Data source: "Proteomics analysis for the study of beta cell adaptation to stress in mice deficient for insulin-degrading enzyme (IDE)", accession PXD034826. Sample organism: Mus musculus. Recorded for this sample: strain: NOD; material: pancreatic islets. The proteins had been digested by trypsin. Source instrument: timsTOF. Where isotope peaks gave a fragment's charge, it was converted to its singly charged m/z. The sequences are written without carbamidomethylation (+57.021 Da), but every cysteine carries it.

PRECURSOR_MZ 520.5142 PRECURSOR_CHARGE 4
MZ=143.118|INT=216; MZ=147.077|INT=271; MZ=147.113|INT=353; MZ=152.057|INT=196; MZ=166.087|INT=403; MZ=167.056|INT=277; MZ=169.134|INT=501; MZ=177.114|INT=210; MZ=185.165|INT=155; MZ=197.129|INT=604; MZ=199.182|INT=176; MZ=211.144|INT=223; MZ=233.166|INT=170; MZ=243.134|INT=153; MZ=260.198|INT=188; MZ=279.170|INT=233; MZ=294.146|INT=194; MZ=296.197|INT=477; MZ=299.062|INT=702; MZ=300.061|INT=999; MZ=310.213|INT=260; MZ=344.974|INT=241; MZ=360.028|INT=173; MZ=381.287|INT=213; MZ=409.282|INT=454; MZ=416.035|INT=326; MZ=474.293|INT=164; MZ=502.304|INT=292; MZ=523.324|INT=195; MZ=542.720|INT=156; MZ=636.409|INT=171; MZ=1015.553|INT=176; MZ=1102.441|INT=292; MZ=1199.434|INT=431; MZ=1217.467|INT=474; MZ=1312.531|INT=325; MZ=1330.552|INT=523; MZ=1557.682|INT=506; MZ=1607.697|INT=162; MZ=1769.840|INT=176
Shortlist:
- LPVVIGGLLDVDCSEDVIK plus a calcium ion in place of two protons (+37.947 Da), site not determined (fairly confident, 90%)
Neutral mass: 2078.028 Da
Peak identities: 147.113 = y1 | 211.144 = b2 | 260.198 = y2 | 296.197 = internal PVV | 310.213 = b3 | 381.287 = a4 | 409.282 = b4 | 474.293 = y4 | 523.324 = internal PVVIGG | 542.720 = y9-H2O++ | 636.409 = b7 | 1102.441 = y9 | 1217.467 = y10 | 1312.531 = y11-H2O | 1330.552 = y11 | 1557.682 = y14 | 1769.840 = y16